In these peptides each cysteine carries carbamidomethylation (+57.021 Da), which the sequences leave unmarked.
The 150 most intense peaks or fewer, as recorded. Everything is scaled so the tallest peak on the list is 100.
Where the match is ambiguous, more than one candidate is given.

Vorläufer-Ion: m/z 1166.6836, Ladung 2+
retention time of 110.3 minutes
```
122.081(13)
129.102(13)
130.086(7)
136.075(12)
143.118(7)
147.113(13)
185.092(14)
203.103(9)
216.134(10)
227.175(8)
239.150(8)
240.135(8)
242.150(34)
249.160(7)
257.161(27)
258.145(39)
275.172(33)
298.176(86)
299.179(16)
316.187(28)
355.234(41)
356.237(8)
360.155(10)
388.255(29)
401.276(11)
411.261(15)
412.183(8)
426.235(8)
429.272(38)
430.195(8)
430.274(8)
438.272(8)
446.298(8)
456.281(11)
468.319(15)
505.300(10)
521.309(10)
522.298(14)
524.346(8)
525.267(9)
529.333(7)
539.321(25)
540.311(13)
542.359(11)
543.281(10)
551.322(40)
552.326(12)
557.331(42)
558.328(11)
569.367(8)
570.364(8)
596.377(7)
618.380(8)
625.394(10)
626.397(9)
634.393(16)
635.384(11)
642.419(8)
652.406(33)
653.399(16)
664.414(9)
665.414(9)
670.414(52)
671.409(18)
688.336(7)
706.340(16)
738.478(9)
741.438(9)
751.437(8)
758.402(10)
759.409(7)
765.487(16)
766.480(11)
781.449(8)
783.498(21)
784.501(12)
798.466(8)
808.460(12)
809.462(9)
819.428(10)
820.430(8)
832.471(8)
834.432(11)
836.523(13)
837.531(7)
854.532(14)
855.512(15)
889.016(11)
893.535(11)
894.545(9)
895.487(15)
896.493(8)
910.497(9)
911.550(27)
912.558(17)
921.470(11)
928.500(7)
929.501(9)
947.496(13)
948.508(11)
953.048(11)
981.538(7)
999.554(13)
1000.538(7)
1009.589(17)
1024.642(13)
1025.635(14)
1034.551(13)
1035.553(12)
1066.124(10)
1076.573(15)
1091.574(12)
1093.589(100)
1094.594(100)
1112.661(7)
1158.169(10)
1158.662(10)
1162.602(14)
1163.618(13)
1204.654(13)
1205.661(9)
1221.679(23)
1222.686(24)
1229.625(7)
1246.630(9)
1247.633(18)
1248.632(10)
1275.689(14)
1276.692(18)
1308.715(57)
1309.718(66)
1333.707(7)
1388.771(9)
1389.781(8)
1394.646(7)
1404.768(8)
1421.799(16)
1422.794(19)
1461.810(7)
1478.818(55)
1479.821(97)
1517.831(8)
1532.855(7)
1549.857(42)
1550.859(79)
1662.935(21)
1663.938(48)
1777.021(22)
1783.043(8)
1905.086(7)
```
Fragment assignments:
m/z 147.113: y1 +K
m/z 275.172: y2 +Q
m/z 388.255: y3 +I
m/z 551.322: y4 +Y
m/z 751.437: y6 +SI
m/z 808.460: y7 +G
m/z 895.487: y8 +S
m/z 1093.589: y10 +PT
m/z 1221.679: y11 +K
m/z 1308.715: y12 +S
m/z 1421.799: y13 +I
m/z 1478.818: y14 +G
m/z 1549.857: y15 +A
m/z 1662.935: y16 +L
m/z 203.103: b2 +TT
m/z 316.187: b3 +L
m/z 429.272: b4 +L
m/z 557.331: b5 +Q
m/z 670.414: b6 +L
m/z 783.498: b7 +L
m/z 854.532: b8 +A
m/z 911.550: b9 +G
m/z 1024.642: b10 +I
m/z 129.102: y1-H2O
m/z 130.086: y1-NH3
m/z 257.161: y2-H2O
m/z 258.145: y2-NH3
m/z 1076.573: y10-NH3
m/z 1204.654: y11-NH3
m/z 1404.768: y13-NH3
m/z 1461.810: y14-NH3
m/z 185.092: b2-H2O
m/z 298.176: b3-H2O
m/z 411.261: b4-H2O
m/z 539.321: b5-H2O
m/z 652.406: b6-H2O
m/z 765.487: b7-H2O
m/z 766.480: b7-NH3
m/z 836.523: b8-H2O
m/z 893.535: b9-H2O
m/z 401.276: a4
m/z 529.333: a5
m/z 642.419: a6
m/z 1158.169: p-NH3 2+
m/z 216.134: int. SK
m/z 227.175: int. LL
m/z 242.150: int. LQ
m/z 355.234: int. LLQ
m/z 430.195: int. PTSGS
m/z 456.281: int. TLLQ
m/z 468.319: int. LLQL
m/z 543.281: int. PTSGSI
m/z 136.075: imm. Y
m/z 299.179: b3-H2O 13C
m/z 356.237: int. LLQ 13C
m/z 430.274: b4 13C
m/z 552.326: y4 13C
m/z 784.501: b7 13C
m/z 809.462: y7 13C
m/z 837.531: b8-H2O 13C
m/z 894.545: b9-H2O 13C
m/z 896.493: y8 13C
m/z 912.558: b9 13C
m/z 1094.594: y10 13C
m/z 1158.662: p-NH3 2+ 13C
m/z 1205.661: y11-NH3 13C
m/z 1222.686: y11 13C
m/z 1309.718: y12 13C
m/z 1422.794: y13 13C
m/z 1479.821: y14 13C
Best candidate: TTLLQLLAGISKPTSGSIYIQK, high, 99%
Modifications: none | Calculated mass: 2331.3413 Da | Mass error: +4.8 ppm | Backbone bonds with an ion: 18 of 21 | Protein's organism: Pisum sativum

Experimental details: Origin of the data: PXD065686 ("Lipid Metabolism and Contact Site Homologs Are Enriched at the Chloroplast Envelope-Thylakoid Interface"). Taxon: Lathyrus oleraceus. Conditions of this sample: material: chloroplast membrane fraction; extract: sucrose gradient membrane fraction, in-gel tryptic digest. The protease here was trypsin. Instrument: Orbitrap Eclipse.